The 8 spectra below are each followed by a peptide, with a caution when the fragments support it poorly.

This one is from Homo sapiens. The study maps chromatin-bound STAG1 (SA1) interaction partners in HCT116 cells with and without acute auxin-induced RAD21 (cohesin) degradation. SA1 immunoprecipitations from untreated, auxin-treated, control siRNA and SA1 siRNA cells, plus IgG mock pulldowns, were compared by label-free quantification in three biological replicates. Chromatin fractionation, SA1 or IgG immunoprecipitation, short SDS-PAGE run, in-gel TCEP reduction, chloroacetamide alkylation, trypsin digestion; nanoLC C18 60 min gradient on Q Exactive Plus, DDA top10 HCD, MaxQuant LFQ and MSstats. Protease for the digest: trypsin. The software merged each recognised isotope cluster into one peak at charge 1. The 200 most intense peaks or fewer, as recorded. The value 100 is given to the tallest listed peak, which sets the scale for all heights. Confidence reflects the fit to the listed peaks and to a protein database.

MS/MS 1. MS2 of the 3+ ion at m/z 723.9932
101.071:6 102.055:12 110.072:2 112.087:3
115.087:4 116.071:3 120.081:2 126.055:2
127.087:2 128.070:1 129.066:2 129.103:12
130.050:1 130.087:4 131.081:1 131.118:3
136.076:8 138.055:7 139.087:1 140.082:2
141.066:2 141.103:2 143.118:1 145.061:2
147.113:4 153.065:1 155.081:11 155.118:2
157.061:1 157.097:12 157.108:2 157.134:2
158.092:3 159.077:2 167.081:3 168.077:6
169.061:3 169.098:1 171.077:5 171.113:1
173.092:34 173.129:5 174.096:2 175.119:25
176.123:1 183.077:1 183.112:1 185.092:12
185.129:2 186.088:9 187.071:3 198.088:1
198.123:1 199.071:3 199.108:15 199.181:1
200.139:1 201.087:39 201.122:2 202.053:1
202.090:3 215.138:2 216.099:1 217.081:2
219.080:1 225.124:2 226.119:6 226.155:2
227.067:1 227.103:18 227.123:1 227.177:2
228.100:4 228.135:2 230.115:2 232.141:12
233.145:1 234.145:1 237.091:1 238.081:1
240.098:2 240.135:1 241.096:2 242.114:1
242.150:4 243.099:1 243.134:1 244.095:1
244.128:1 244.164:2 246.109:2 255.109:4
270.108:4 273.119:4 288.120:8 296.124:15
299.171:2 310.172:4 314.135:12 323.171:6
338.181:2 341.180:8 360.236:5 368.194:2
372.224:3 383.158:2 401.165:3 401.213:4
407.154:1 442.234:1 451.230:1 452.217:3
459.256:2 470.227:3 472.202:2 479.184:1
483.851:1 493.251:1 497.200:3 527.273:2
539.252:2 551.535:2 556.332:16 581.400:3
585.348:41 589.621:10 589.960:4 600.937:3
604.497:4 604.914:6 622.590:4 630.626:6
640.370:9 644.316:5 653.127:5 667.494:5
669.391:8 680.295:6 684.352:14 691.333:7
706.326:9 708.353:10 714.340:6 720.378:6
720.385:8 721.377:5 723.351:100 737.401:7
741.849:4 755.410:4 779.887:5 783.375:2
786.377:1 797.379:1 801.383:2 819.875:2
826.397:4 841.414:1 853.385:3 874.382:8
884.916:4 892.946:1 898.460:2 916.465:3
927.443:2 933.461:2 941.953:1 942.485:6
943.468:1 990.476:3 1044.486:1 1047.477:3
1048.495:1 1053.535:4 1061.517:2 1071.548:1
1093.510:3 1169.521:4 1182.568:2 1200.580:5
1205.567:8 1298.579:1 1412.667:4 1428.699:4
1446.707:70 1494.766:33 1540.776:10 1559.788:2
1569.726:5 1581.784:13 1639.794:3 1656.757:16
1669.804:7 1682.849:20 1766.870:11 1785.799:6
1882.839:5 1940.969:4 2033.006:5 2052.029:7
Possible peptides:
1. AESPESSAIESTQS(+79.97)TPQKGR: weak
2. AESPESSAIESTQST(+79.97)PQKGR: weak
Ion assignments (top candidate):
175.119  y(1)
232.141  y(2)
360.236  y(3)
585.348  y(5)
853.385  y(7)
1169.521  y(10)
1298.579  y(11)
706.326  y(12)²⁺
741.849  y(13)²⁺
1569.726  y(14)
1656.757  y(15)
1785.799  y(16)
1882.839  y(17)
201.087  b(2)
288.120  b(3)
157.108  y(1)-H2O
158.092  y(1)-NH3
755.410  y(7)-H3PO4
442.234  y(8)-H3PO4²⁺
1071.548  y(10)-H3PO4
1200.580  y(11)-H3PO4
779.887  y(15)-H3PO4²⁺
819.875  y(15)-H2O²⁺
892.946  y(17)-H3PO4²⁺
183.077  b(2)-H2O
270.108  b(3)-H2O
173.092  a(2)
691.333  prec-H3PO4³⁺
228.100  internal SSA-H2O
246.109  internal SSA
296.124  internal ESP-H2O
314.135  internal ESP
401.165  internal SPES
472.202  internal PESSA
101.071  immonium Q
102.055  immonium E
112.087  immonium R-NH3
174.096  a(2) 13C
176.123  y(1) 13C
202.090  b(2) 13C
233.145  y(2) 13C

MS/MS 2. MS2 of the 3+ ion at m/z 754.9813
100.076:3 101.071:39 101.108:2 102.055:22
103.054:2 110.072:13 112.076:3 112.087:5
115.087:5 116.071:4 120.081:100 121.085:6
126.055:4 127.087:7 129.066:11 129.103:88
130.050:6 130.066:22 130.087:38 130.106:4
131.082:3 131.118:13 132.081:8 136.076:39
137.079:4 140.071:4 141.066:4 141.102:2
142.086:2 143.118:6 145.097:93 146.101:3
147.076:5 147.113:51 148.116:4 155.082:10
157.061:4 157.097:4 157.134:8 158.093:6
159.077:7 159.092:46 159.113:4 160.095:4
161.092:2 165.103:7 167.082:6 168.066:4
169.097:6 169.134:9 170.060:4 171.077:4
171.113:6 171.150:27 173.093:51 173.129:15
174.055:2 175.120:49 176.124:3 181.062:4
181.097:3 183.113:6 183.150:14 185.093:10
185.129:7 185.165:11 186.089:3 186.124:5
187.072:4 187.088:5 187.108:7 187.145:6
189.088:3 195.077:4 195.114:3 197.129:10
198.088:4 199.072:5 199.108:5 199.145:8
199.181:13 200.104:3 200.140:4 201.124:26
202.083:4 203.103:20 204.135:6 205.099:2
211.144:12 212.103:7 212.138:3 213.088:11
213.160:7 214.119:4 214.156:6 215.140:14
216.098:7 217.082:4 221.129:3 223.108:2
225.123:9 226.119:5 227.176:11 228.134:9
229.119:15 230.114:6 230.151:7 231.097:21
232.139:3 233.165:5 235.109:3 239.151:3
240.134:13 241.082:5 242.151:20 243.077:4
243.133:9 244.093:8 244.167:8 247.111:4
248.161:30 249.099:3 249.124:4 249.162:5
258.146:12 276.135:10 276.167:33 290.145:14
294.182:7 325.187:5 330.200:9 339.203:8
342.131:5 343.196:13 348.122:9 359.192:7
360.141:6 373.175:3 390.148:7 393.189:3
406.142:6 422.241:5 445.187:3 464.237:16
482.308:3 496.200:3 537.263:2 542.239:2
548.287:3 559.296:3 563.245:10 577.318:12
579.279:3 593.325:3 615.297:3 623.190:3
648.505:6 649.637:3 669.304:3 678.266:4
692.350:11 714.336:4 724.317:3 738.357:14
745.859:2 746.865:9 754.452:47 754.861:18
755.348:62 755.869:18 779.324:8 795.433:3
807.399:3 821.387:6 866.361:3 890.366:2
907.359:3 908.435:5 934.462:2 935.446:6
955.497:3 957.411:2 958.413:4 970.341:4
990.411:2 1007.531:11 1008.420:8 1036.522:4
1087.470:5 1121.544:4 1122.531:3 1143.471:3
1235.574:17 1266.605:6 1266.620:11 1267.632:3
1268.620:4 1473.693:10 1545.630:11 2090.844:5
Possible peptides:
1. TATEEWGTEDWNEDLSETK plus a sodium ion in place of a proton (+21.982 Da), site not determined: strong
Ion assignments:
147.113  y(1)
248.161  y(2)
464.237  y(4)
577.318  y(5)
692.350  y(6)
821.387  y(7)
935.446  y(8)
1545.630  y(13)
866.361  y(14)²⁺
2090.844  y(17)
173.093  b(2)
129.103  y(1)-H2O
130.087  y(1)-NH3
230.151  y(2)-H2O
116.071  y(2)-NH3²⁺
359.192  y(3)-H2O
155.082  b(2)-H2O
145.097  a(2)
342.131  internal TEE-H2O
360.141  internal TEE
101.108  immonium K
102.055  immonium E
159.092  immonium W
146.101  a(2) 13C
148.116  y(1) 13C
160.095  immonium W 13C
249.162  y(2) 13C

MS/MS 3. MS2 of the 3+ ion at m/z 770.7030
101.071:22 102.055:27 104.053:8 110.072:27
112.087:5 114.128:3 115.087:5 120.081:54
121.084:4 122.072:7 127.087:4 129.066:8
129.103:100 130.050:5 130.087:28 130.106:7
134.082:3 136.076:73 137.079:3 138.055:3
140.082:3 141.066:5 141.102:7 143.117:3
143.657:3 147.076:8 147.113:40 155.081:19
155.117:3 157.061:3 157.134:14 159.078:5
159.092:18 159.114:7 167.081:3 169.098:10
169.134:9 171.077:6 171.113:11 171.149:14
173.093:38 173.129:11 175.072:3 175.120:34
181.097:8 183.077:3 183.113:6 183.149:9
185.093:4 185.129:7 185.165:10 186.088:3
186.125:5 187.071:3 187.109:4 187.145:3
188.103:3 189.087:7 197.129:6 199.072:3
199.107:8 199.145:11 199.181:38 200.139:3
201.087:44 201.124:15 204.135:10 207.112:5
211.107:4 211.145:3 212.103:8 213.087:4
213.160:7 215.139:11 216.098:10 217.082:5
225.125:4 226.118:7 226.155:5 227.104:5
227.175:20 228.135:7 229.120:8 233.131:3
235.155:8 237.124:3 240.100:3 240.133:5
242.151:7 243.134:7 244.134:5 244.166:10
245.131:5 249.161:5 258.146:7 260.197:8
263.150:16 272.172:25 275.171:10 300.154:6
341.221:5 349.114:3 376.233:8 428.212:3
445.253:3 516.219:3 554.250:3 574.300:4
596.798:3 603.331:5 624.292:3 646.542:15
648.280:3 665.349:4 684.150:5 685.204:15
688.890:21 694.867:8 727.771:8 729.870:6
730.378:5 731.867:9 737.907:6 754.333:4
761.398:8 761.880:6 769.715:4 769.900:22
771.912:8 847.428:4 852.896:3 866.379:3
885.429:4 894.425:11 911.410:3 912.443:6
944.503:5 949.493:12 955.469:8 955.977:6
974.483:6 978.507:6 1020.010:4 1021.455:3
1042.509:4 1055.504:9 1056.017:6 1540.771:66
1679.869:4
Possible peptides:
1. AEAESMYQIKYEELQSLAGK with a sodium ion in place of a proton (+21.982 Da); the site is not settled: weak
Ion assignments:
147.113  y(1)
204.135  y(2)
275.171  y(3)
955.469  y(16)²⁺
1055.504  y(18)²⁺
201.087  b(2)
129.103  y(1)-H2O
130.087  y(1)-NH3
186.125  y(2)-H2O
187.109  y(2)-NH3
258.146  y(3)-NH3
183.077  b(2)-H2O
173.093  a(2)
242.151  internal LAG
101.071  immonium Q
102.055  immonium E
104.053  immonium M
136.076  immonium Y
130.106  y(1)-H2O 13C
137.079  immonium Y 13C
955.977  y(16)²⁺ 13C

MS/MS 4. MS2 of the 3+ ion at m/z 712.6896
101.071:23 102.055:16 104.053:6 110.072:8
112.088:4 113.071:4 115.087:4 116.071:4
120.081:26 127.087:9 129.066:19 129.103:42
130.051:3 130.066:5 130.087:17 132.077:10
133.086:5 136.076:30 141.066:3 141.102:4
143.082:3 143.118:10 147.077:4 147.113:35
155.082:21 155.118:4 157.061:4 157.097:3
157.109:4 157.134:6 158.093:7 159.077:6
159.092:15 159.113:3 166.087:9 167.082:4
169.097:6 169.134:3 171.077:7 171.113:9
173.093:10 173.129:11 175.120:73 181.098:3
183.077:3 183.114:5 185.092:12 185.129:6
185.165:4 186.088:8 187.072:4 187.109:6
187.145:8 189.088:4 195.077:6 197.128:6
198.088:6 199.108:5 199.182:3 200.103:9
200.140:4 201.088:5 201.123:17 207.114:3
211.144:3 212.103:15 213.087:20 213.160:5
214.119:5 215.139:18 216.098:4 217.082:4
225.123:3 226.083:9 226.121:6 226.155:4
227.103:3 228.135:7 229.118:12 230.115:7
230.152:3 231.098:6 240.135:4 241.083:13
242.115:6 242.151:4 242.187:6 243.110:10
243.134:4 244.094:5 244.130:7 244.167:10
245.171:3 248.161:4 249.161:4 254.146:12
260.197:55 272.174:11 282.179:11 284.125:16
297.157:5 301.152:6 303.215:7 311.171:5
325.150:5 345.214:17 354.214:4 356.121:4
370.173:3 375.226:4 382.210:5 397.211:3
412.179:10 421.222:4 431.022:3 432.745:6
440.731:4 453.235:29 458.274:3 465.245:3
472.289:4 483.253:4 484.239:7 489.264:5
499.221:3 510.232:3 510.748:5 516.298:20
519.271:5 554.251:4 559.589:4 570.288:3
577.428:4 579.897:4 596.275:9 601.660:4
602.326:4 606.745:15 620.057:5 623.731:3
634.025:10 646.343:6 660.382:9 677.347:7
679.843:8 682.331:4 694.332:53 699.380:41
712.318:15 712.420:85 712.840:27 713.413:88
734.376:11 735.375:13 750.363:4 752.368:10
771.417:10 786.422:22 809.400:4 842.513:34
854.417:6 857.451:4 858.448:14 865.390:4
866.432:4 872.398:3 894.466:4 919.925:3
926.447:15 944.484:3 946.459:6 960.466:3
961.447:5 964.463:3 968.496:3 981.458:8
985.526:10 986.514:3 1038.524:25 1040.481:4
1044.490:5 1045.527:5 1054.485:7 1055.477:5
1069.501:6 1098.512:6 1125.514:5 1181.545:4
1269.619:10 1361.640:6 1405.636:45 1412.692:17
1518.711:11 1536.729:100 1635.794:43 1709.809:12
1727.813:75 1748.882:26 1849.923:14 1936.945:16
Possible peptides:
1. GAASTLVPGVSETSASPGSPSVR plus a sodium ion in place of a proton (+21.982 Da), site not determined: weak
Ion assignments:
175.120  y(1)
458.274  y(4)
602.326  y(6)
699.380  y(7)
857.451  y(9)
944.484  y(10)
1045.527  y(11)
1536.729  y(16)
1635.794  y(17)
1748.882  y(18)
1849.923  y(19)
1936.945  y(20)
129.066  b(2)
200.103  b(3)
157.109  y(1)-H2O
158.093  y(1)-NH3
1518.711  y(16)-H2O
809.400  y(17)-H2O²⁺
866.432  y(18)-NH3²⁺
960.466  y(20)-NH3²⁺
370.173  b(5)-H2O
483.253  b(6)-H2O
101.071  a(2)
212.103  internal AAS-H2O
226.121  internal GVS-H2O
230.115  internal AAS
242.115  internal SPG
244.130  internal GVS
112.088  immonium R-NH3

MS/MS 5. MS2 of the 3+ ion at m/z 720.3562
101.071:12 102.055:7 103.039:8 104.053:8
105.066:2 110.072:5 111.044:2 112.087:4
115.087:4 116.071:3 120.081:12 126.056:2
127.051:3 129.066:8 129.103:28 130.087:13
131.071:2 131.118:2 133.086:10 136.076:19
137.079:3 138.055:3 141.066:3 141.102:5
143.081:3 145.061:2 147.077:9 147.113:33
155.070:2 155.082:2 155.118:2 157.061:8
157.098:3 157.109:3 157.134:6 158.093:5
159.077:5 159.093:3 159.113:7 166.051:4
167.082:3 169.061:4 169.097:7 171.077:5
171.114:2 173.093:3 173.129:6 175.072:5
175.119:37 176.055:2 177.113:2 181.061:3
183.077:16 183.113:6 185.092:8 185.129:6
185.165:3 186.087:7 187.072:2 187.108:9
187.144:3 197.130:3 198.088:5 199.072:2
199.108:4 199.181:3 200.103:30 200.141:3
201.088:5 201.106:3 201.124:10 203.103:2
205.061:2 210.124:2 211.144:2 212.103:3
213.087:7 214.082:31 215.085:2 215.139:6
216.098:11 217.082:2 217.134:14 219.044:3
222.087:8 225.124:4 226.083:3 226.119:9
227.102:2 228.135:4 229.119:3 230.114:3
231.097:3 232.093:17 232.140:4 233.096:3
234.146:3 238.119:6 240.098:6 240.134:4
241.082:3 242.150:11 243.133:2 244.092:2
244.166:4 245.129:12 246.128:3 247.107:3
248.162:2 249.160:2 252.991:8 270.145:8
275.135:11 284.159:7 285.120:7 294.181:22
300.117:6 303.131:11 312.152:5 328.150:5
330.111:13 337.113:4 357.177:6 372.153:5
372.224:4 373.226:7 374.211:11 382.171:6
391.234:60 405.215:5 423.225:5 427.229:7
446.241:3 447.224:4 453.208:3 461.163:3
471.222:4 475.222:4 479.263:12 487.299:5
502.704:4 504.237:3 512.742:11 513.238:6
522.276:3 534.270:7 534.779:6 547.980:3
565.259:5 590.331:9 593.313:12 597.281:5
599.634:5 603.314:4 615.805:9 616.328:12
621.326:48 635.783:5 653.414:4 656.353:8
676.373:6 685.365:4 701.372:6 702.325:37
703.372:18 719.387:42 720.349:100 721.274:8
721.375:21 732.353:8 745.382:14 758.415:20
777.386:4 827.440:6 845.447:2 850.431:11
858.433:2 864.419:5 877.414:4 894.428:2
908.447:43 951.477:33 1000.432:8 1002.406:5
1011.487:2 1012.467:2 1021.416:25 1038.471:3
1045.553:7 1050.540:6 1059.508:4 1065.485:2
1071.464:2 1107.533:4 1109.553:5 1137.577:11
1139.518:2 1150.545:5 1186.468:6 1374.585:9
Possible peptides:
1. Q(+0.98)GAQFKEYRPETGSWVFK: very weak
2. QGAQ(+0.98)FKEYRPETGSWVFK: very weak
Ion assignments (top candidate):
147.113  y(1)
294.181  y(2)
197.130  y(3)²⁺
1050.540  y(9)
951.477  y(15)²⁺
187.072  b(2)
1109.553  b(9)
129.103  y(1)-H2O
130.087  y(1)-NH3
169.061  b(2)-H2O
240.098  b(3)-H2O
241.082  b(3)-NH3
102.055  a(1)
159.077  a(2)
230.114  a(3)
101.071  immonium Q
112.087  immonium R-NH3
120.081  immonium F
136.076  immonium Y
159.093  immonium W
137.079  immonium Y 13C

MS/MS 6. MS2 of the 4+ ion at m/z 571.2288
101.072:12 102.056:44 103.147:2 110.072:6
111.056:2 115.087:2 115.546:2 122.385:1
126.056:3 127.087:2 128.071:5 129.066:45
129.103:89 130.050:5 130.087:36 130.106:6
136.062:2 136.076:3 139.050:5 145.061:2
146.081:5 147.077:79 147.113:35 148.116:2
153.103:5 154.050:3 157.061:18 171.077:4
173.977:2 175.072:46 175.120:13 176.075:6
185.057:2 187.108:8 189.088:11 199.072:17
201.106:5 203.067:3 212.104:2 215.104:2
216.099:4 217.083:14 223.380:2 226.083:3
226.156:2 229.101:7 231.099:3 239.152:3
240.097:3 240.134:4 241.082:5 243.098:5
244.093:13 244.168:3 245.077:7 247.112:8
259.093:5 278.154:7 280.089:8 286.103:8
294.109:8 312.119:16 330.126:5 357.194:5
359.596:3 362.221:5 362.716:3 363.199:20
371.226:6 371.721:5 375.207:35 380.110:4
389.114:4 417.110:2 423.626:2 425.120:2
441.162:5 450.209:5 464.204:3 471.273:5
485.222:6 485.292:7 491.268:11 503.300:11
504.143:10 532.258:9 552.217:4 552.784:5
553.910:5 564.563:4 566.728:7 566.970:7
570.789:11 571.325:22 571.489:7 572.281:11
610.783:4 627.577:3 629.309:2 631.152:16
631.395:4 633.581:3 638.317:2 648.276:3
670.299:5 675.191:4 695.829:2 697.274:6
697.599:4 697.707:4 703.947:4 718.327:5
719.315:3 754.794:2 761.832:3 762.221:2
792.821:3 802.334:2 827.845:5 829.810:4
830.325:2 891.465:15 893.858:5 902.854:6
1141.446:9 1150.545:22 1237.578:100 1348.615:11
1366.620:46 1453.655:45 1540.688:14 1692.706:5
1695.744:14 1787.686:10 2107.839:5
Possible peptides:
1. SSSSEDSSSDEEEEQKKPMK and a calcium ion in place of two protons (+37.947 Da), position not fixed by the fragments: weak
Ion assignments:
147.113  y(1)
278.154  y(2)
375.207  y(3)
503.300  y(4)
631.395  y(5)
638.317  y(10)²⁺
695.829  y(11)²⁺
2107.839  y(18)
175.072  b(2)
631.152  b(6)
129.103  y(1)-H2O
130.087  y(1)-NH3
357.194  y(3)-H2O
485.292  y(4)-H2O
371.721  y(6)-NH3²⁺
629.309  y(10)-H2O²⁺
1787.686  y(15)-NH3
893.858  y(15)-H2O²⁺
157.061  b(2)-H2O
244.093  b(3)-H2O
147.077  a(2)
566.728  prec-H2O⁴⁺
566.970  prec-NH3⁴⁺
1141.446  prec²⁺
101.072  immonium Q
102.056  immonium E
130.106  y(1)-H2O 13C
148.116  y(1) 13C
176.075  b(2) 13C

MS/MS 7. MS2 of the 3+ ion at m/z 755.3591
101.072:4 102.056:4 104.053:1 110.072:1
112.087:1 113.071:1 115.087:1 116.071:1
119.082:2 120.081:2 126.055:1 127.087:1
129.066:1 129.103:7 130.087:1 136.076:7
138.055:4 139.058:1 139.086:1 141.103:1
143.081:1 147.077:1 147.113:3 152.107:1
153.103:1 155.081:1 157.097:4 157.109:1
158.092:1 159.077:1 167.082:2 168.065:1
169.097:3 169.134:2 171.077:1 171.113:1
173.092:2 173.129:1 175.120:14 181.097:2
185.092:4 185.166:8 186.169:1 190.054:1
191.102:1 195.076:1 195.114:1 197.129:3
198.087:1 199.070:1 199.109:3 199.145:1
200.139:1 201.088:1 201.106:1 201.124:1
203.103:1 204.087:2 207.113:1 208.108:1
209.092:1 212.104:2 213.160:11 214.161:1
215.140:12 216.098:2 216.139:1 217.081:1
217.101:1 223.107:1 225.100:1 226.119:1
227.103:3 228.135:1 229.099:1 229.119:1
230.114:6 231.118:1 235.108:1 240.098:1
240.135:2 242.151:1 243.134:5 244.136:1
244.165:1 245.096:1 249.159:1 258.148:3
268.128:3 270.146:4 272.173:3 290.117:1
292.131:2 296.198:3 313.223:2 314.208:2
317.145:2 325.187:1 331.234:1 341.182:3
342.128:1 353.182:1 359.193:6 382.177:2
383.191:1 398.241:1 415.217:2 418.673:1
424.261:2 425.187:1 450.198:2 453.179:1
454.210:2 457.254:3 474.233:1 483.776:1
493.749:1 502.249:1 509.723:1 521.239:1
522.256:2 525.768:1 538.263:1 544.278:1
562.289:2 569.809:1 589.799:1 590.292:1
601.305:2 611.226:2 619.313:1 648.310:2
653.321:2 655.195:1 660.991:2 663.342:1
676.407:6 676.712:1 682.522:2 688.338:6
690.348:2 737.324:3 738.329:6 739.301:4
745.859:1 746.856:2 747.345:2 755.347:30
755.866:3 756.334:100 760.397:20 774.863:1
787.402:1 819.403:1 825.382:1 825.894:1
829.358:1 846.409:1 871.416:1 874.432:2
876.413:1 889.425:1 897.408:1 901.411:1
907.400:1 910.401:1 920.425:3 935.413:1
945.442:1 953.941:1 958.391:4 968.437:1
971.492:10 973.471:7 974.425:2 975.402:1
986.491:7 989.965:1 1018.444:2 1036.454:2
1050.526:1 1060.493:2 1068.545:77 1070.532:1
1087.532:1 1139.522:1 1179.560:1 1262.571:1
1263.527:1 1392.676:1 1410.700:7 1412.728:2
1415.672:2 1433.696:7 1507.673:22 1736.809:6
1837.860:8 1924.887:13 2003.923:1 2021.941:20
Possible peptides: no peptide assigned

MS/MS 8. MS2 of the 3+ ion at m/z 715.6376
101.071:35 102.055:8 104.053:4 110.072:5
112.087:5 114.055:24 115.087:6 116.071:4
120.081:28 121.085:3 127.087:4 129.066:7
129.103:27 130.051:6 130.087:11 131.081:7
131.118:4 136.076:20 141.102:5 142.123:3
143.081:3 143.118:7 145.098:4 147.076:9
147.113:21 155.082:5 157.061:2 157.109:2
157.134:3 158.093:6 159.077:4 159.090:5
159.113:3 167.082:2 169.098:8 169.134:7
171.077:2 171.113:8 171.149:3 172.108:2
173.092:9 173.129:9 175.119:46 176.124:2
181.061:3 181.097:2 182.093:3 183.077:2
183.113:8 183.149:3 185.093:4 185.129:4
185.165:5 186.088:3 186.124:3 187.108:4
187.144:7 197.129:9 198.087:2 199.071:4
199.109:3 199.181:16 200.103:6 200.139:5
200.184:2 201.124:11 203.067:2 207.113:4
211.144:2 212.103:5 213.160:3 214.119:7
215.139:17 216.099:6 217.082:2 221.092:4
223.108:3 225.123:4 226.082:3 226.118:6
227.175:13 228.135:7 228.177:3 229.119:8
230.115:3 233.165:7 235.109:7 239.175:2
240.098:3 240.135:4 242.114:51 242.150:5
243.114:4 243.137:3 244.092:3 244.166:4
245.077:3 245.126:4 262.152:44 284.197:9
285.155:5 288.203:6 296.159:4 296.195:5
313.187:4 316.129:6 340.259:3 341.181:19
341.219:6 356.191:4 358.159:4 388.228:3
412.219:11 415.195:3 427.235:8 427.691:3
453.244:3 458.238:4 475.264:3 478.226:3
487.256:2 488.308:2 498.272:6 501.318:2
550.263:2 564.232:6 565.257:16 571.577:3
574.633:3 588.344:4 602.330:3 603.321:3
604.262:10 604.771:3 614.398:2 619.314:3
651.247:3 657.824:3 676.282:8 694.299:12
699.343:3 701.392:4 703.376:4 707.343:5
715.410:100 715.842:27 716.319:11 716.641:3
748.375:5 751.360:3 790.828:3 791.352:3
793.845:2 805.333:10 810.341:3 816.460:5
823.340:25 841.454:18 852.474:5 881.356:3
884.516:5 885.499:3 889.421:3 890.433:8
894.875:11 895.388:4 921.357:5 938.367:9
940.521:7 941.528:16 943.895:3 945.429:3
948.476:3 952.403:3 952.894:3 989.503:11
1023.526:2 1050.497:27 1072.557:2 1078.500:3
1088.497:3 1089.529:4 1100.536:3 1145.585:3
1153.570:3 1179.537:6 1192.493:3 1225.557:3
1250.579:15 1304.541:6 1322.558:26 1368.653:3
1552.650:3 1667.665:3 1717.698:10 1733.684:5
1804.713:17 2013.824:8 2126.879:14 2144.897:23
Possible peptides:
1. AQVAMS(+79.97)TLPVEDEESSESR: very weak
2. AQVAMST(+79.97)LPVEDEESSESR: very weak
Ion assignments (top candidate):
175.119  y(1)
262.152  y(2)
478.226  y(4)
565.257  y(5)
694.299  y(6)
823.340  y(7)
938.367  y(8)
200.103  b(2)
1078.500  b(10)
1322.558  b(12)
1667.665  b(15)
157.109  y(1)-H2O
158.093  y(1)-NH3
245.126  y(2)-NH3
676.282  y(6)-H2O
805.333  y(7)-H2O
182.093  b(2)-H2O
183.077  b(2)-NH3
1304.541  b(12)-H2O
172.108  a(2)
1050.497  a(10)
2144.897  prec
101.071  immonium Q
102.055  immonium E
104.053  immonium M
112.087  immonium R-NH3
176.124  y(1) 13C